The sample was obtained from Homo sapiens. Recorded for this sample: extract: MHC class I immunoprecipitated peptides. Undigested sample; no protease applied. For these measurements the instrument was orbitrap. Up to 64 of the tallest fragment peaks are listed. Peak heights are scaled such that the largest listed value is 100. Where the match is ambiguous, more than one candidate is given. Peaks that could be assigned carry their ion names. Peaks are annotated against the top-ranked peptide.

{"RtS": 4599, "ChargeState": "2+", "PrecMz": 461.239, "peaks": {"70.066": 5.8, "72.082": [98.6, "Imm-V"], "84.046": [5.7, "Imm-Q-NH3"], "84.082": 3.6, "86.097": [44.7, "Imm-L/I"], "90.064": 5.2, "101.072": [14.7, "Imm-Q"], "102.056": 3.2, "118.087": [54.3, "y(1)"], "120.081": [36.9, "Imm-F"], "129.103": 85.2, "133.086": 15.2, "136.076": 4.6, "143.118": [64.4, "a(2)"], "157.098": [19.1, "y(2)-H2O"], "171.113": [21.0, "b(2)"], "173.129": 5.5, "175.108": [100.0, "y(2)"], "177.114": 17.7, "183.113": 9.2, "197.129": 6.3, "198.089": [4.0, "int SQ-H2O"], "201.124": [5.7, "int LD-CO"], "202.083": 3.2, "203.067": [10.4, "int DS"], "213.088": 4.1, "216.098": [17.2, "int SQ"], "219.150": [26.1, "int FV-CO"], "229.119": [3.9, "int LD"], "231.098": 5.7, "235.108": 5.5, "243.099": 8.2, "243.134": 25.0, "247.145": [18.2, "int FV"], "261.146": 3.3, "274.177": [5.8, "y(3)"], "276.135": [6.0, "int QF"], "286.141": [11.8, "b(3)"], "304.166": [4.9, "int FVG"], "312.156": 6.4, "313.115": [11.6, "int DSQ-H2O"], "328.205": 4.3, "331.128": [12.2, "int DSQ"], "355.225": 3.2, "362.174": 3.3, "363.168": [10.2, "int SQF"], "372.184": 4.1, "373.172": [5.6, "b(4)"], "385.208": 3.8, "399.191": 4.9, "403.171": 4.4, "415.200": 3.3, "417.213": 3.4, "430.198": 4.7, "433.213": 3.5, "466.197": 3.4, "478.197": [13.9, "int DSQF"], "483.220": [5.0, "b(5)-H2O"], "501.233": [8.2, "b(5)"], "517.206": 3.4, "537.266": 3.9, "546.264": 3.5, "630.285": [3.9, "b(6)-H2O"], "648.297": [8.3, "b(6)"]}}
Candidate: GLDSQFVGV
ID confidence: 0.99
Also possible: -
Modified residues: none | Formula: C41H64N10O14 | Monoisotopic mass: 920.4603 Da | Bond coverage: 7 of 8 | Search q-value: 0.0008 | Protein's organism: Homo sapiens | Order taken from the database: G1-L2